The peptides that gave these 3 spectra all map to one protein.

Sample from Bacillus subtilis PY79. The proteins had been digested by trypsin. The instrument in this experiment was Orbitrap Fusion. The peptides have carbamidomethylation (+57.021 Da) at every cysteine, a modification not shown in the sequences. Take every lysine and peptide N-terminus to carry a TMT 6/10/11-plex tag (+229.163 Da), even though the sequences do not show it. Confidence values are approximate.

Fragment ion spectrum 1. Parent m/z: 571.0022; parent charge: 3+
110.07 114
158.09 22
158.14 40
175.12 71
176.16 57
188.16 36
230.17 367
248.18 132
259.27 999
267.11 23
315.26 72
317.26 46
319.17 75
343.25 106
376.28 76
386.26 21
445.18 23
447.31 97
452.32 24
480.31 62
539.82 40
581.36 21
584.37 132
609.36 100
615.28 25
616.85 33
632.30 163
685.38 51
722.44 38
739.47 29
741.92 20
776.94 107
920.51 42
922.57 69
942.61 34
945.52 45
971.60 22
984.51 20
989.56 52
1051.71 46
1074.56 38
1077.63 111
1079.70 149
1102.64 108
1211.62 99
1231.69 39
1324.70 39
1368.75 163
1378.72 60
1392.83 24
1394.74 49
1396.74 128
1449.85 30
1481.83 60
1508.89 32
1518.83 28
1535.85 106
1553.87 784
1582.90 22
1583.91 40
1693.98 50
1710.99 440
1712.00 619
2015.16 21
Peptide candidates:
#1 LHELKPSEGSR (99%)
Matched peaks: precursor+ 13C at 1712.00, precursor+ at 1710.99, cleaved tag at 230.17, y6+ at 632.30, y10+ at 1368.75, b5+ at 1079.70, immonium H at 110.07, y8+ at 1102.64, b1+ at 343.25, b3+ at 609.36, y3+ at 319.17, a1+ at 315.26, y1+ at 175.12, b2+ at 480.31, y7+ at 989.56, a5+ at 1051.71, y9+ at 1231.69, b4+ at 722.44, b9+ at 1449.85, y6-NH3+ at 615.28, b8+ at 1392.83, a2+ at 452.32, y1-NH3+ at 158.09, a3+ at 581.36

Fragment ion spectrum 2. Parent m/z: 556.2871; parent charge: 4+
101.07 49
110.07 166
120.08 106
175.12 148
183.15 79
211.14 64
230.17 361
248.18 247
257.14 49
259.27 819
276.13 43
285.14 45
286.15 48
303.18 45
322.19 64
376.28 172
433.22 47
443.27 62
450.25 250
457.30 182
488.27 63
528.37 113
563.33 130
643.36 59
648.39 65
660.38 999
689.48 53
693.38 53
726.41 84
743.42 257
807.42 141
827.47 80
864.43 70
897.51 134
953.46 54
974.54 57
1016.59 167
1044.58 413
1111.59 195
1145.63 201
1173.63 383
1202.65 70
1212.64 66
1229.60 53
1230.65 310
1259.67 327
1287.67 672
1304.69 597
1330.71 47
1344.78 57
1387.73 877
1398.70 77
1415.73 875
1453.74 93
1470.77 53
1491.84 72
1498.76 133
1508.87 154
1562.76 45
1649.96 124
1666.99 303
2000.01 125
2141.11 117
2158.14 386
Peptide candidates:
#1 SGGGVRPGFEGGQM[Oxidation]PLFQR (99%)
Matched peaks: y5+ at 660.38, a13+ at 1387.73, b13+ at 1415.73, b12+ at 1287.67, b9+ at 1044.58, b10+ at 1173.63, cleaved tag at 230.17, a12+ at 1259.67, b11+ at 1230.65, y6-CH4SO+ at 743.42, y3+ at 450.25, a10+ at 1145.63, a9+ at 1016.59, y1+ at 175.12, y6+ at 807.42, b8+ at 897.51, b14-CH4SO+ at 1498.76, y4+ at 563.33, immonium F at 120.08, b6-NH3+ at 726.41, internal PL-CO at 183.15, b13-NH3+ at 1398.70, a11+ at 1202.65, b11-H2O+ at 1212.64, internal PL at 211.14, b4+ at 488.27, y5-NH3+ at 643.36, immonium Q at 101.07, y2-NH3+ at 286.15, y3-NH3+ at 433.22, y2+ at 303.18, b14+ at 1562.76, internal FQ at 276.13

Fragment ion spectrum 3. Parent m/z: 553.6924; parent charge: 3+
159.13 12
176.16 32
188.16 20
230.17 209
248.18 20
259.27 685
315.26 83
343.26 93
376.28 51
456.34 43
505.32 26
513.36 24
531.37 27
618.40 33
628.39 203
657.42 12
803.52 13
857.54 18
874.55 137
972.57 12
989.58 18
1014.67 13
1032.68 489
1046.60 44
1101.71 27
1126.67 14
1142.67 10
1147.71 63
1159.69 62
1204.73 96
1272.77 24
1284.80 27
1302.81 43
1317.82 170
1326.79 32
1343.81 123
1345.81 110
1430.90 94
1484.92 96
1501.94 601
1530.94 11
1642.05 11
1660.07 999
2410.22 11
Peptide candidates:
#1 ILGNGKLEK (90%)
Matched peaks: y5+ at 1032.68, cleaved tag at 230.17, b1+ at 343.26, a1+ at 315.26, y1+ at 376.28, b2+ at 456.34, y3+ at 618.40, y2+ at 505.32, b3+ at 513.36, y5-H2O+ at 1014.67

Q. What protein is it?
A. Large ribosomal subunit protein uL15 (rplO, P19946).

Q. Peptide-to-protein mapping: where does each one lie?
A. LHELKPSEGSR (3-13), SGGGVRPGFEGGQMPLFQR (42-60), ILGNGKLEK (111-119).

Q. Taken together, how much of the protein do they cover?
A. The covered part amounts to 39 of 146 residues (27%).